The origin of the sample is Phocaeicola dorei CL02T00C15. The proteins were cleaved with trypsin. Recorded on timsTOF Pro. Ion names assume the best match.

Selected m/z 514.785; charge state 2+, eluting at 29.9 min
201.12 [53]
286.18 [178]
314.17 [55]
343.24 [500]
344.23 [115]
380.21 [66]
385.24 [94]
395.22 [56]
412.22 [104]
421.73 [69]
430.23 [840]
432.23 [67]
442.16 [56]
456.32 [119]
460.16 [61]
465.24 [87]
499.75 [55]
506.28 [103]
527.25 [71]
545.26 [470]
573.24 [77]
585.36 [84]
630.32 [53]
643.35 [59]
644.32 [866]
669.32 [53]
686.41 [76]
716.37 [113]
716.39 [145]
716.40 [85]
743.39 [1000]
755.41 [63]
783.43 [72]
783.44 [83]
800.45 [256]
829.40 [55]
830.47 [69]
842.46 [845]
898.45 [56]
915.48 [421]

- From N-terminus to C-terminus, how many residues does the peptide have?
  A total of 10 residues.

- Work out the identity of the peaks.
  [(430.23, "y4"), (545.26, "y5"), (644.32, "y6"), (743.39, "y7"), (842.46, "y8"), (421.73, "y8++"), (286.18, "b3"), (385.24, "b4"), (527.25, "y5-H2O"), (314.17, "VVD internal")]

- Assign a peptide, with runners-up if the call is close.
  1) SVVVVDPEGK, 85%
2) something unlisted, 15%

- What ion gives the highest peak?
  m/z: 743.39 | Ion: y7 | Description: the last 7 residues (VVDPEGK), charge 1+

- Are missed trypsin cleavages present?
  None were missed.

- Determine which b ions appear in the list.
  b3 and b4.